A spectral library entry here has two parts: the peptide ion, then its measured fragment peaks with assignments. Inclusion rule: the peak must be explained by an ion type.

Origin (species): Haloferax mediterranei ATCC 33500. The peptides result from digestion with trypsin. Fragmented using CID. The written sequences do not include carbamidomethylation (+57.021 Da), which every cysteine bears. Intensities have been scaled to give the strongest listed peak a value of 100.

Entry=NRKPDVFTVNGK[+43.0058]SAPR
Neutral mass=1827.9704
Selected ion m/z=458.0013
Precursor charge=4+
70.064 = 33 imm. P, 72.080 = 68 imm. V, 84.080 = 39 imm. K-NH3, 87.055 = 36 a1, 88.038 = 13 imm. D,
120.079 = 29 imm. F, 136.588 = 10 y2(2+), 175.119 = 16 y1, 215.626 = 12 y4(2+), 255.149 = 10 y2-NH3,
272.173 = 63 y2, 343.208 = 23 y3, 429.233 = 18 b7(2+), 430.238 = 100 y4, 445.234 = 16 y12(3+),
453.498 = 37 precursor-H2O(4+), 470.755 = 11 b8-H2O(2+), 471.244 = 12 b8-NH3(2+), 520.283 = 10 y14(3+), 529.291 = 24 b9(2+),
605.820 = 22 b11-H2O(2+), 611.327 = 10 b5, 614.819 = 12 b11(2+), 641.330 = 16 y6-NH3, 710.398 = 10 b6
Probability correct: 0.90

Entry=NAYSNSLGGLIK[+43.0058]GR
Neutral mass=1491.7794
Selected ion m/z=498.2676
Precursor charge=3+
86.096 = 100 imm. L/I, 136.076 = 21 imm. Y, 158.091 = 9 a2, 175.117 = 5 y1, 186.087 = 23 b2,
232.138 = 12 y2, 343.720 = 10 y6(2+), 349.145 = 7 b3, 386.217 = 5 y3-NH3, 403.244 = 12 y3,
516.323 = 23 y4, 620.235 = 8 b6-NH3, 686.431 = 6 y6, 743.457 = 26 y7, 864.392 = 6 b9
Probability correct: 0.90